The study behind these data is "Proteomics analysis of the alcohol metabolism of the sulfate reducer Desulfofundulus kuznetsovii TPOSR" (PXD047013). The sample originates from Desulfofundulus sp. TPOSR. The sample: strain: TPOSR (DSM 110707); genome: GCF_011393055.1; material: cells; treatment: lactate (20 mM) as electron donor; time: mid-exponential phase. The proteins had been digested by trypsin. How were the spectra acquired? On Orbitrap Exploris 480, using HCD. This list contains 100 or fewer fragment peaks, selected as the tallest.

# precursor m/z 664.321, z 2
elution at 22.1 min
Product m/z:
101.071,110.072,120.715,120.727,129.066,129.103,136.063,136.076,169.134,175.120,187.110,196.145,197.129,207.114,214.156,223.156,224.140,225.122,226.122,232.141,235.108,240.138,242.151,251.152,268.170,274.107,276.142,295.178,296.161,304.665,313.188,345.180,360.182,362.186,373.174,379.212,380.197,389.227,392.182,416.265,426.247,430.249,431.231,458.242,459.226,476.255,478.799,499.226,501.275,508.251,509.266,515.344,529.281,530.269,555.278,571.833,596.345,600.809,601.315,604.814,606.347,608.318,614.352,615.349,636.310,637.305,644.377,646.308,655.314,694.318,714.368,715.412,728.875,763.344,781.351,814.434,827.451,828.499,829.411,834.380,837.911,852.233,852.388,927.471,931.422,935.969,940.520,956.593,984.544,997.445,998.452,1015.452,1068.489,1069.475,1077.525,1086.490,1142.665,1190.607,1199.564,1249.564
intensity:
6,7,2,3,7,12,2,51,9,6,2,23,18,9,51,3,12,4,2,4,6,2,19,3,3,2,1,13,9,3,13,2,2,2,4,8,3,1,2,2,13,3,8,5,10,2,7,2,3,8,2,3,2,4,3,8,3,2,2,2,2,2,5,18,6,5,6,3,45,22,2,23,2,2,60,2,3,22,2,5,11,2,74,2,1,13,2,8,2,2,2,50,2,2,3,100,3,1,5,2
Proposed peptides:
- QIAYASGEEFGR 0.99
PTMs: none | Explained intensity: 64% | From protein: Nuclease SbcCD subunit C (GFC01_08195, A0A6N7IQG0) | Position in protein: 680-691 | Precursor neutral mass: 1326.627 Da
Explained peaks: a1 (101.071); Y immonium (136.076); y1 (175.120); internal-AY-CO (207.114); a2 (214.156); b2-H2O (224.140); b2-NH3 (225.122); y2 (232.141); internal-AY (235.108); b2 (242.151); b3-H2O (295.178); b3-NH3 (296.161); b3 (313.188); y3-NH3 (362.186); y3 (379.212); b4-H2O (458.242); b4-NH3 (459.226); b4 (476.255); y9-H2O²⁺ (499.226); y4 (508.251); b5-H2O (529.281); precursor-H2O²⁺ (655.314); y6 (694.318); y7-H2O (763.344); y7 (781.351); y8-H2O (834.380); y8 (852.388); b9-H2O (931.422); y9-H2O (997.445); y9-H2O isotope (998.452); y9 (1015.452); y10 (1086.490); y11 (1199.564)